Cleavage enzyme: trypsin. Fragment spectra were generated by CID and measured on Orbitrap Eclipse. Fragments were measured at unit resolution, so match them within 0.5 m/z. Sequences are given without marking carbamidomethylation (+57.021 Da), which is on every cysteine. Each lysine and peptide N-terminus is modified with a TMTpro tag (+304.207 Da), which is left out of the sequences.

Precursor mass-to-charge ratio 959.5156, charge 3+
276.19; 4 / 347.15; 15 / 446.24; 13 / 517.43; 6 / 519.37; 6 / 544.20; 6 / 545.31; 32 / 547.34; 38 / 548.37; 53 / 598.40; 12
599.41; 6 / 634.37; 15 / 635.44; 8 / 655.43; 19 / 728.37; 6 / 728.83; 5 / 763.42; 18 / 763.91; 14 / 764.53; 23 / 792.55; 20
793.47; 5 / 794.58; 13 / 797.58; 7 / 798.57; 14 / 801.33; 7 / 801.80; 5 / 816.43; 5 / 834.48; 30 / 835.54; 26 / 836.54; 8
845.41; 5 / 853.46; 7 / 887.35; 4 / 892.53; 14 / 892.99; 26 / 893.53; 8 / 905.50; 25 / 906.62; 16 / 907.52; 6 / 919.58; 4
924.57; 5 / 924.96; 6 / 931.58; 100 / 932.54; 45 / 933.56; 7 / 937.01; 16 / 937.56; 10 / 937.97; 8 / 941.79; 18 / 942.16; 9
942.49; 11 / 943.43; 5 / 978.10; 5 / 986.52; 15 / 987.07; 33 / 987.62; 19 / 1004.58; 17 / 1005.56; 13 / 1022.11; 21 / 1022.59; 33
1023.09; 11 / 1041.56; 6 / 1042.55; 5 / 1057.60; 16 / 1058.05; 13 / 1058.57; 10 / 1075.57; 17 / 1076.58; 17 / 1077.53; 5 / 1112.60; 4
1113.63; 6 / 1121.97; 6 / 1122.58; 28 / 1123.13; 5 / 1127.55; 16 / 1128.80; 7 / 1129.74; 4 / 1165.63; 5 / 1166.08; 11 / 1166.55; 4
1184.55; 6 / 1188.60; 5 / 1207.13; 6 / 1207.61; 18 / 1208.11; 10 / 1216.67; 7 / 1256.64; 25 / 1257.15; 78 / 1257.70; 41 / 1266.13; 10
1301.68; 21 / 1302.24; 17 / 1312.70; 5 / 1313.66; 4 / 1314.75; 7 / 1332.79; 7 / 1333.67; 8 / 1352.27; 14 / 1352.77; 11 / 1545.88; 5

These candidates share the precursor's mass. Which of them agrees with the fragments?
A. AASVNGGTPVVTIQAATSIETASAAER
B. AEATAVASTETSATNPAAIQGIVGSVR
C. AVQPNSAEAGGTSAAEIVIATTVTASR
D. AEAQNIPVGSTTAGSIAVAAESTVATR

It's D: AEAQNIPVGSTTAGSIAVAAESTVATR.

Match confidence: confident
What each peak is: 931.58 is b(6), 1257.15 is b(24)-H2O(2+), 548.37 is a(3), 932.54 is b(6) 13C, 547.34 is y(5), 834.48 is y(8), 1122.58 is b(21)(2+), 905.50 is y(9), 1301.68 is b(25)(2+), 1022.11 is b(19)(2+), 792.55 is b(14)-H2O(2+), 987.62 is y(10)-NH3, 763.42 is y(7), 1075.57 is y(11), 1004.58 is y(10), 937.01 is b(17)(2+), 1127.55 is b(8), 906.62 is y(9) 13C, 986.52 is b(18)(2+) or y(10)-H2O, 347.15 is y(3), 634.37 is y(6), 763.91 is b(13)-H2O(2+), 892.53 is b(16)-H2O(2+), 446.24 is y(4), 794.58 is y(17)-H2O(2+), 1005.56 is y(10) 13C, 1058.05 is b(20)(2+), 1166.08 is b(22)(2+), 1266.13 is b(24)(2+), 635.44 is y(6) 13C, 1332.79 is y(14), 1314.75 is y(14)-H2O, 1207.13 is b(23)-H2O(2+), 1184.55 is b(9), 924.96 is y(20)(2+), 816.43 is y(8)-H2O, 1188.60 is y(12), 276.19 is y(2)